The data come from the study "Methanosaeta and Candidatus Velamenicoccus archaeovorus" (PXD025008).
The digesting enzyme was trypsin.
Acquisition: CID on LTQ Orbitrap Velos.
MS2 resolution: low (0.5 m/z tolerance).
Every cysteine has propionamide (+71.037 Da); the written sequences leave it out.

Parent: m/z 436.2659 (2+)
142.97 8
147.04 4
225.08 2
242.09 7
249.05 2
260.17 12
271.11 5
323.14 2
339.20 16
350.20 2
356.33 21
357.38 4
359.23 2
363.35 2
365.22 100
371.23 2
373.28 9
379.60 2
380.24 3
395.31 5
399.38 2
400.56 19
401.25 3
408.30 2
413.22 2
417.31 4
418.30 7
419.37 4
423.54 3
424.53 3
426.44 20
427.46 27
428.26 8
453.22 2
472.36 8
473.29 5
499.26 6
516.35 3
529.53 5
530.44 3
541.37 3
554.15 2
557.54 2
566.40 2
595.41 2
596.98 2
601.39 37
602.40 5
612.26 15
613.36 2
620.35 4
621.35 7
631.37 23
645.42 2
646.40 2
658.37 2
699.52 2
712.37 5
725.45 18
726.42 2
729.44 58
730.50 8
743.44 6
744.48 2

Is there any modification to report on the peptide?
No, none to report.

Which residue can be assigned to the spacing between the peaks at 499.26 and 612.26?
The observed gap, 113.00, agrees with the residue mass of leucine or isoleucine (L/I), 113.08.

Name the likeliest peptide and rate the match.
AAQEVLLK
Est. probability: 99%

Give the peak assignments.
147.04	y1 +K
260.17	y2 +L
373.28	y3 +L
472.36	y4 +V
601.39	y5 +E
729.44	y6 +Q
365.22	y6++
142.97	b2 +AA
271.11	b3 +Q
499.26	b5 +EV
612.26	b6 +L
725.45	b7 +L
356.33	y3-NH3 or y6-H2O++
427.46	prec-H2O++
602.40	y5 isotope
613.36	b6 isotope
726.42	b7 isotope
730.50	y6 isotope

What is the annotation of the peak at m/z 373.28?
The m/z 373.28 peak is y3, meaning the last 3 residues (LLK), charge 1+.

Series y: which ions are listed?
y1, y2, y3, y4, y5 and y6.

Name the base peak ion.
Ion y6++ is the peak at m/z 365.22: the last 6 residues (QEVLLK), charge 2+.

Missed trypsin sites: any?
None present.